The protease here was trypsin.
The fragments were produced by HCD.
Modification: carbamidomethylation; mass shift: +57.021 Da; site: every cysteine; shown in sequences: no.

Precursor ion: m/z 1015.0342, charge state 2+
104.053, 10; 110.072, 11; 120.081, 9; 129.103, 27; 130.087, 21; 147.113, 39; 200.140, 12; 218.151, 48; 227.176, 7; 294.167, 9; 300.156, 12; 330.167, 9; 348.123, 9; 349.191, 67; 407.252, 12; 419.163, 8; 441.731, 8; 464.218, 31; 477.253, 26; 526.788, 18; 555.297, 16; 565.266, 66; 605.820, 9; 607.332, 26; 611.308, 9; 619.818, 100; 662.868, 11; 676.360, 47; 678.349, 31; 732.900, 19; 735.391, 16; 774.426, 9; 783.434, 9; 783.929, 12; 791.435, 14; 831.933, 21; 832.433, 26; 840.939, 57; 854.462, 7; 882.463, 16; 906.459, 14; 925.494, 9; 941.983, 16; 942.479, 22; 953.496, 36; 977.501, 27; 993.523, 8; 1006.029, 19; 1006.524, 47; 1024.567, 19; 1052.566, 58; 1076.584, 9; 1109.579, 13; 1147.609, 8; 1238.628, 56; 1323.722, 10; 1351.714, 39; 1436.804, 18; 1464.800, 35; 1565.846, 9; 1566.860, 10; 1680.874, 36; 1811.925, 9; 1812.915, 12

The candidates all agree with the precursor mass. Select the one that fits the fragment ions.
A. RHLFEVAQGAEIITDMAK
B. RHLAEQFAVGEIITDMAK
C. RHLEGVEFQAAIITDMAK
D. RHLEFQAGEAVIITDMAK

Candidate B: RHLAEQFAVGEIITDMAK. Number of matched b and y ions: 24 for A, 32 for B, 22 for C and 24 for D.

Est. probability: 99%
Labelled peaks: 619.818: b11 2+; 349.191: y3; 565.266: y5; 1052.566: b9; 840.939: b15 2+; 1238.628: b11; 218.151: y2; 1006.524: precursor-NH3 2+; 676.360: b12 2+; 1351.714: b12; 147.113: y1; 1680.874: b15; 953.496: b8; 1464.800: b13; 678.349: y6; 464.218: y4; 129.103: y1-H2O; 977.501: y9; 832.433: b15-NH3 2+; 607.332: b5; 942.479: b17 2+ isotope; 831.933: b15-H2O 2+; 130.087: y1-NH3; 732.900: b13 2+; 1024.567: a9; 1006.029: precursor-H2O 2+; 526.788: b9 2+; 1436.804: a13; 941.983: b17 2+; 882.463: b7; 735.391: b6; 555.297: b10 2+; 906.459: b16 2+; 791.435: y7; 1109.579: b10; 1812.915: b16 isotope; 783.929: b14 2+ isotope; 300.156: internal GEI; 407.252: b3; 200.140: y2-H2O; 110.072: Imm-H; 104.053: Imm-M; 1323.722: a12; 1566.860: b14 isotope; 774.426: b14-H2O 2+; 330.167: internal ITD; 348.123: internal TDM; 294.167: b2; 120.081: Imm-F; 1565.846: b14; 783.434: b14 2+; 1811.925: b16; 611.308: b11-NH3 2+; 419.163: internal TDMA; 1147.609: y11; 854.462: a7; 227.176: internal II